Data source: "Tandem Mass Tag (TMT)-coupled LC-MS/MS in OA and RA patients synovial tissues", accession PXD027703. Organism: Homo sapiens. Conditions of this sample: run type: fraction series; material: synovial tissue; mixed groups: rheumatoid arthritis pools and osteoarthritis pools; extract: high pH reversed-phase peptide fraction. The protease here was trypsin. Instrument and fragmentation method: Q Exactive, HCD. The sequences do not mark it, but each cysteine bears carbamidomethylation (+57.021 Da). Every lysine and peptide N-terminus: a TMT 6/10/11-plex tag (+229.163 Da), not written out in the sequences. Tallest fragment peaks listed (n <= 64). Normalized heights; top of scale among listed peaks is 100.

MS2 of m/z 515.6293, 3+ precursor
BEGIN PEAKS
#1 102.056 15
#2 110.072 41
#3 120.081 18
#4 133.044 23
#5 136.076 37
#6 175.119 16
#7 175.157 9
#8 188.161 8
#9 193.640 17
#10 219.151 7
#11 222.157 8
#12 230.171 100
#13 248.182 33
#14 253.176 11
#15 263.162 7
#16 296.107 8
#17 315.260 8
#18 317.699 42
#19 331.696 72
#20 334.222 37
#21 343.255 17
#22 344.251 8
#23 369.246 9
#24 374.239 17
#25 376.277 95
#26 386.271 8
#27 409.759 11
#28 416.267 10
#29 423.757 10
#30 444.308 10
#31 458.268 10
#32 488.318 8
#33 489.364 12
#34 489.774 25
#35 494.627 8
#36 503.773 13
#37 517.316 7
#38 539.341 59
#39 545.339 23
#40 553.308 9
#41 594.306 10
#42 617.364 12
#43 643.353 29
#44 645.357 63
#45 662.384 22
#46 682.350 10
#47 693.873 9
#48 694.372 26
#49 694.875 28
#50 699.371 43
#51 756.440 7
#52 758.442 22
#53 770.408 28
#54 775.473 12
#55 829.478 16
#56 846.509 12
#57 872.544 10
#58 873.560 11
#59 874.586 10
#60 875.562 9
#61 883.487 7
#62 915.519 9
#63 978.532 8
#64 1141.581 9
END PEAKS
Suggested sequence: RFEIACYK [confident, 99%]
Modifications: only the fixed ones | Chemical formula: C65[13C]8H115N15[15N]2O17S | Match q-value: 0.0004 | Protein match: Ribosome maturation protein SBDS (SBDS, Q9Y3A5) | Neutral mass: 1543.866 Da
Interpreted peaks:
102.056: imm. E
120.081: imm. F
133.044: imm. C(cam)
136.076: imm. Y
193.640: b1^2
230.171: intact tag
331.696: b3^2
376.277: y1
386.271: b1
423.757: b5^2
503.773: b6^2
539.341: y2
645.357: b3-NH3
662.384: b3
682.350: y3-NH3
699.371: y3
758.442: b4-NH3
770.408: y4
775.473: b4
829.478: b5-NH3
846.509: b5
883.487: y5